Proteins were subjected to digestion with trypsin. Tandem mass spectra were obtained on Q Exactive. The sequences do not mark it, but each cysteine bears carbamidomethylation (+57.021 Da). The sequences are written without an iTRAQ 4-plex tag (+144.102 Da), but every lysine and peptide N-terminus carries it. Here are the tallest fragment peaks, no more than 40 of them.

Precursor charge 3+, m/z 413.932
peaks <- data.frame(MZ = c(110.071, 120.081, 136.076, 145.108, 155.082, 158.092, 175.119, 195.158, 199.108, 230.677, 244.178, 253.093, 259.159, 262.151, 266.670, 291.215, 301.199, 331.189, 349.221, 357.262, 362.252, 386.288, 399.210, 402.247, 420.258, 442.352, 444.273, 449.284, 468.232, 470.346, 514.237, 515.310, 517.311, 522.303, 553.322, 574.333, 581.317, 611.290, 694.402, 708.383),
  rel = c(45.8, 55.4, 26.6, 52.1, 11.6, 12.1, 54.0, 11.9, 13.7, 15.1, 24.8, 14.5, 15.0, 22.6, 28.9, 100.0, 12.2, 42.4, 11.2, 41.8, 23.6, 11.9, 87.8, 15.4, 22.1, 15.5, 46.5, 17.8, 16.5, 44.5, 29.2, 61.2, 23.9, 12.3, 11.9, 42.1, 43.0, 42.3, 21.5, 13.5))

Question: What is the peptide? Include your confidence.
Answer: VLLVPGPEK, probable

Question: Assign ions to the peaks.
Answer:
291.215: y1 +K
420.258: y2 +E
517.311: y3 +P
259.159: y3^2
574.333: y4 +G
244.178: b1 +V
357.262: b2 +L
470.346: b3 +L
402.247: y2-18
442.352: a3
145.108: tag ion

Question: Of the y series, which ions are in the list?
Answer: y1, y2, y3 and y4.

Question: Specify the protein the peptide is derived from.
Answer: Synaptic vesicle membrane protein VAT-1 homolog (Vat1, Q62465), residues 396 to 404.

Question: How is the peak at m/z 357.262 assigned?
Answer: m/z 357.262 represents b2, namely the first 2 residues (VL), charge 1+.